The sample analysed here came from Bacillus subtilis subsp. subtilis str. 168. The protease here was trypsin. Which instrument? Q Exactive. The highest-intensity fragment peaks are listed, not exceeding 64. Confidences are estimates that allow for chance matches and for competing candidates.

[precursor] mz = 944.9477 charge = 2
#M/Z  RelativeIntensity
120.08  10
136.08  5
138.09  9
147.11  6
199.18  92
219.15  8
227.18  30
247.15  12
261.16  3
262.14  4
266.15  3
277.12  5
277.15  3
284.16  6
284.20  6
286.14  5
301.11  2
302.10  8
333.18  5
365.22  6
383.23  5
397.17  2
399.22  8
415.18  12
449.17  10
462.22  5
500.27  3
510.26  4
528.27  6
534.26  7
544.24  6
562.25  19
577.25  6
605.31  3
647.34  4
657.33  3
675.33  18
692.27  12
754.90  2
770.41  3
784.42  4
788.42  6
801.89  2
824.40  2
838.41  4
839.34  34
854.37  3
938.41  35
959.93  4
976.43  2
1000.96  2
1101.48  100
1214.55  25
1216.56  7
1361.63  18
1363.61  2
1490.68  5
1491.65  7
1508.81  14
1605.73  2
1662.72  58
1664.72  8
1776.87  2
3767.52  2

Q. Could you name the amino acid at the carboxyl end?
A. K (lysine).

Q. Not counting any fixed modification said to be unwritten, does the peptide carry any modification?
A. Yes, as follows: deamidation on N4.

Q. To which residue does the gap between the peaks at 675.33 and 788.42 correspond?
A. Gap of 113.09 observed, consistent with residue mass 113.08 for leucine or isoleucine (L/I).

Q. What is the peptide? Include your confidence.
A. IIGN(deam)EFIYVFDDEADK
Match confidence: 99%

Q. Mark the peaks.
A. 147.11 -> y1; 262.14 -> y2; 333.18 -> y3; 462.22 -> y4; 577.25 -> y5; 692.27 -> y6; 839.34 -> y7; 938.41 -> y8; 1101.48 -> y9; 1214.55 -> y10; 1361.63 -> y11; 1490.68 -> y12; 1662.72 -> y14; 227.18 -> b2; 284.20 -> b3; 399.22 -> b4; 528.27 -> b5; 675.33 -> b6; 788.42 -> b7; 510.26 -> b5-H2O; 657.33 -> b6-H2O; 770.41 -> b7-H2O; 199.18 -> a2; 500.27 -> a5; 647.34 -> a6; 219.15 -> int(VF-CO); 247.15 -> int(VF); 261.16 -> int(FI); 277.12 -> int(EF); 277.15 -> int(IY); 286.14 -> int(IGN(deam)); 302.10 -> int(GN(deam)E); 415.18 -> int(IGN(deam)E); 449.17 -> int(GN(deam)EF); 120.08 -> immonium F; 136.08 -> immonium Y

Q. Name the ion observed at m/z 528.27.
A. m/z 528.27: b5, the first 5 residues (IIGNE), charge 1+.

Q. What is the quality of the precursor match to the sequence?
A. Calculated m/z: 944.9462; error: +1.6 ppm.

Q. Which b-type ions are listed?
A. b2, b3, b4, b5, b6 and b7.

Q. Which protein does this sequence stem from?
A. GMP synthase [glutamine-hydrolyzing] (guaA, P29727), residues 301 to 316.